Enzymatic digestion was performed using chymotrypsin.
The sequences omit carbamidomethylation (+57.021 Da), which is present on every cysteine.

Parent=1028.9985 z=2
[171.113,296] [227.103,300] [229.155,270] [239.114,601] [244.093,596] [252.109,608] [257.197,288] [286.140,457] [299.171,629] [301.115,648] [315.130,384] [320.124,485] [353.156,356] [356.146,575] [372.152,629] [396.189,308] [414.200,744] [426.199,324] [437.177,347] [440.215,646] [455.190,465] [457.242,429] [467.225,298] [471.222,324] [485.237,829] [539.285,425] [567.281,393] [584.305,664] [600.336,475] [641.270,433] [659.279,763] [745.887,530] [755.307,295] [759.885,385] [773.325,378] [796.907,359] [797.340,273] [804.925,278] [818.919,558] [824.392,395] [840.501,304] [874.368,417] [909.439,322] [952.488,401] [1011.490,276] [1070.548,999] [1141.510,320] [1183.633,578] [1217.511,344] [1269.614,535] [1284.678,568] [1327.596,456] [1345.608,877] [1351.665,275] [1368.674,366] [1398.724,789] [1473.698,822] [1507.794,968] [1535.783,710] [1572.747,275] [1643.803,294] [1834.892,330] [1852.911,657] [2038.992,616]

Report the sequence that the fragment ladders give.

Taking the precursor at m/z 1028.9985 with its charge of 2+, we get a neutral mass of 2055.982 Da.

Take water plus a proton (19.018) as the start and read the y series from the C-terminus:
y2 320.124: +301.106 = a gap that could be D + W
y(n) 659.279: +339.155 = a stretch that the mass alone does not identify
y(n) 773.325: +114.046 = N
y(n) 874.368: +101.043 = T
y(n) 1217.511: +343.143 = a stretch that the mass alone does not identify
y(n) 1345.608: +128.097 = K
y(n) 1473.698: +128.090 = K
y(n) 1643.803: +170.105 = a gap that could be A + V, or G + L/I
Interval from the last y ion to the full peptide (MH+): 413.19 = a stretch that the mass alone does not identify

From the N-terminus, the b series, with one proton (1.007) as its origin:
b2 171.113: +170.106 = a gap that could be A + V, or G + L/I
b3 299.171: +128.058 = Q
b4 414.200: +115.029 = D
b5 485.237: +71.037 = A
b6 584.305: +99.068 = V
b8 840.501: +256.196 = perhaps K + K
b10 1070.548: +230.047 = perhaps D + D
b11 1183.633: +113.085 = L/I
b12 1284.678: +101.045 = T
b13 1398.724: +114.046 = N
b14 1535.783: +137.059 = H
b(n) 1852.911: +317.128 = a gap that could be M + W
Between the last b ion and the whole peptide (MH+ - H2O): 186.07 = W

Across the two ladders, b 1535.783 to the complement of y 320.124: 202.09 = a gap that could be A + M, or T + T
Across the two ladders, b 1852.911 to the complement of y 320.124: 115.04 = D

These singly charged ions give only part of the sequence: [170.106]QDAVKK[230.047]LTNH[202.09]DW. Mass does not tell L from I, so L stands for either.

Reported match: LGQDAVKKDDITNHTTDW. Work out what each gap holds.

The gap of 170.106 is LG, calculated 170.106.
The gap of 230.047 is DD, calculated 230.054.
The gap of 202.09 is TT, calculated 202.095.
Whole peptide: calculated 2055.986 Da, measured 2055.982.

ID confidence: 0.99
Interpreted peaks: b2 171.11, HT internal 239.11, QD internal 244.09, NH internal 252.11, KK internal 257.20, DAV internal 286.14, b3 299.17, GQD internal 301.12, QDA internal 315.13, y2 320.12, TNH internal 353.16, GQDA internal 372.15, b4-18 396.19, b4 414.20, HTTD internal 455.19, a5 457.24, b5-18 467.23, b5 485.24, b6-17 567.28, b6 584.31, y5-18 641.27, y5 659.28, y6-18 755.31, b14-17^2+ 759.89, y6 773.33, b15^2+ 818.92, b8 840.50, y7 874.37, b10 1070.55, b11 1183.63, y10 1217.51, b12 1284.68, y11-18 1327.60, y11 1345.61, b13 1398.72, y12 1473.70, a14 1507.79, b14 1535.78, y14 1643.80, b17-18 1834.89, b17 1852.91